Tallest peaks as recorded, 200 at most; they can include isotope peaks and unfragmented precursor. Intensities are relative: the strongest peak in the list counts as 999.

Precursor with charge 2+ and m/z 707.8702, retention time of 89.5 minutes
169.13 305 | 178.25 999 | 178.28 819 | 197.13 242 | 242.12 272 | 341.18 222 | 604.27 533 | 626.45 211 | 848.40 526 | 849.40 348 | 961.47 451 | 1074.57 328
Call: SGVPLIENGMIER
Probability: 90%
Molecular formula: C60H103N17O20S | Mass error: -1.9 ppm | Backbone bonds with an ion: 3 of 12 | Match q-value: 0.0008 | Organism: Mus musculus | Measured neutral mass: 1413.726 Da
Matched peaks: 341.18 b4, 848.40 y7, 849.40 y7+i, 961.47 y8, 1074.57 y9

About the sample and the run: Taxonomy: Mus musculus. Peptides were generated by digestion with trypsin. Recorded with HCD fragmentation (instrument: Orbitrap Fusion Lumos).